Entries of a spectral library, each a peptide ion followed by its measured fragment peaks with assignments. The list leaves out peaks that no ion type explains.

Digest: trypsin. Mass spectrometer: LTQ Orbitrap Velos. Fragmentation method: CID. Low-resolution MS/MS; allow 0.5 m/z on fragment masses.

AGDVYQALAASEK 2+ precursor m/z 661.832
1176.46(46) = b12+
1079.48(83) = y10+
981.43(359) = y9+ M+1
980.43(1000) = y9+
963.43(34) = y9-NH3+
890.41(84) = b9+ M+1
889.34(215) = b9+
871.42(37) = b9-H2O+
817.37(630) = y8+
800.38(112) = b8-H2O+ or y8-NH3+
799.40(50) = y8-H2O+
706.26(40) = b7+ M+1
705.20(154) = b7+
690.32(142) = y7+ M+1
689.34(562) = y7+
688.30(47) = b7-NH3+
652.85(99) = precursor-H2O++
635.22(68) = b6+ M+1
634.23(176) = b6+
619.34(63) = y6+ M+1
618.31(340) = y6+
616.25(40) = b6-H2O+
506.17(232) = b5+
505.24(445) = y5+
490.77(35) = y9++
487.22(61) = y5-H2O+
478.21(91) = a5+
435.14(47) = y4+ M+1
434.19(322) = y4+
343.06(146) = b4+
315.07(212) = a4+
244.02(168) = b3+
Conf.: 0.99

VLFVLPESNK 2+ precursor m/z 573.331
934.53(262) = y8+ M+1
933.51(1000) = y8+
787.47(104) = y7+ M+1
786.45(500) = y7+
688.43(168) = y6+ M+1
687.40(872) = y6+
564.12(107) = precursor-H2O++
544.41(221) = a5+
477.26(43) = y4+
467.35(589) = y8++
460.32(93) = b4+ M+1
459.23(533) = b4+
431.32(158) = a4+
361.24(40) = b3+ M+1
360.25(304) = b3+
348.18(139) = y3+
261.20(33) = y2+
213.11(188) = b2+
185.20(98) = a2+
Conf.: 0.99

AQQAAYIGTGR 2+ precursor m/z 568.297
937.44(365) = y9+ M+1
936.45(1000) = y9+
919.47(87) = y9-NH3+
904.43(86) = b9+
809.44(249) = y8+ M+1
808.44(767) = y8+
804.42(60) = b8+ M+1
803.37(125) = b8+
747.42(143) = b7+ M+1
746.33(505) = b7+
738.42(181) = y7+ M+1
737.40(767) = y7+
729.38(94) = b7-NH3+
719.38(50) = y7-H2O+
667.38(238) = y6+ M+1
666.37(847) = y6+
634.31(81) = b6+ M+1
633.29(314) = b6+
616.29(87) = b6-NH3+
523.93(70) = y10-H2O++
504.33(126) = y5+ M+1
503.30(646) = y5+
485.30(52) = y5-H2O+
471.29(68) = b5+ M+1
470.23(335) = b5+
468.82(443) = y9++
453.25(116) = b5-NH3+
452.30(57) = b5-H2O+
399.19(205) = b4+
391.22(116) = y4+ M+1
390.22(903) = y4+
382.18(128) = b4-NH3+
333.19(157) = y3+
328.14(202) = b3+
311.13(70) = b3-NH3+
232.07(64) = y2+
215.10(57) = y2-NH3+
200.06(191) = b2+
183.02(74) = b2-NH3+
Conf.: 0.99

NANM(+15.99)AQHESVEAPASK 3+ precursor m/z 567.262
788.45(47) = y8+
758.09(1000) = y14++
701.13(261) = y13++
649.96(24) = b12++
627.57(154) = y12++
614.47(42) = b11++
603.35(46) = y6+ M+1
602.35(201) = y6+
592.00(22) = y11++
549.62(124) = b10++
529.39(109) = y15+++
527.95(136) = y10++
505.77(115) = y14+++
474.34(20) = y5+ M+1
473.27(87) = y5+
447.31(31) = b4+
402.31(57) = y4+
186.05(27) = b2+
Conf.: 0.99

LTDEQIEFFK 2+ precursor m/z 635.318
1156.46(191) = y9+
1123.47(138) = b9+
1105.50(50) = b9-H2O+
1056.38(215) = y8+ M+1
1055.41(1000) = y8+
976.47(76) = b8+
940.40(203) = y7+
829.35(127) = b7+
811.34(333) = y6+
793.46(53) = y6-H2O+
701.32(134) = b6+ M+1
700.31(389) = b6+
683.33(335) = y5+
682.25(65) = b6-H2O+
626.14(669) = precursor-H2O++
587.30(94) = b5+
578.82(103) = y9++
571.28(96) = y4+ M+1
570.24(433) = y4+
459.19(78) = b4+
442.24(49) = y3+ M+1
441.20(320) = y3+
330.18(50) = b3+
312.11(68) = b3-H2O+
294.07(85) = y2+
215.03(130) = b2+
Conf.: 0.99